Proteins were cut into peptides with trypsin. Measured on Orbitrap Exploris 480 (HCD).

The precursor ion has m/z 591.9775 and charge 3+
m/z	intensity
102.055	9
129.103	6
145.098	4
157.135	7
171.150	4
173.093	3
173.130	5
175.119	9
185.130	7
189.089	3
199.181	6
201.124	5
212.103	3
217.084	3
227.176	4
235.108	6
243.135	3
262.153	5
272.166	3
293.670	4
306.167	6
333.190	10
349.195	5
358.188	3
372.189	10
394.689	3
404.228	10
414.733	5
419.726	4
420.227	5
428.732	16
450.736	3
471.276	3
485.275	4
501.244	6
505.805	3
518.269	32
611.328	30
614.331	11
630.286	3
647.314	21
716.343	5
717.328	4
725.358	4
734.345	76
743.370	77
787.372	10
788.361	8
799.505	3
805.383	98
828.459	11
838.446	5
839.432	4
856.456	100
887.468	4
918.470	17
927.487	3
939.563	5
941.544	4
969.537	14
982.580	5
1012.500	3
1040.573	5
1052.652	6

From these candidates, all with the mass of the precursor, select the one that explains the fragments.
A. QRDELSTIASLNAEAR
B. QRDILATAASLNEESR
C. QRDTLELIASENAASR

Choice C (QRDTLELIASENAASR). Matching the b and y ions to the spectrum gives 1 for A, 2 for B and 18 for C.

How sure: almost certain, 99%
Peak assignments:
175.119: y1
262.153: y2
333.190: y3
404.228: y4
518.269: y5
647.314: y6
734.345: y7
805.383: y8
918.470: y9
501.244: b4
614.331: b5
743.370: b6
372.189: b6(2+)
856.456: b7
428.732: b7(2+)
969.537: b8
485.275: b8(2+)
1040.573: b9
630.286: y6-NH3
716.343: y7-H2O
787.372: y8-H2O
788.361: y8-NH3
450.736: y9-H2O(2+)
725.358: b6-H2O
838.446: b7-H2O
839.432: b7-NH3
419.726: b7-H2O(2+)
828.459: a7
941.544: a8
887.468: precursor(2+)
157.135: int. IA-CO
185.130: int. IA
189.089: int. DT-CO
199.181: int. LI-CO
217.084: int. DT
227.176: int. LI
243.135: int. LE
102.055: immonium E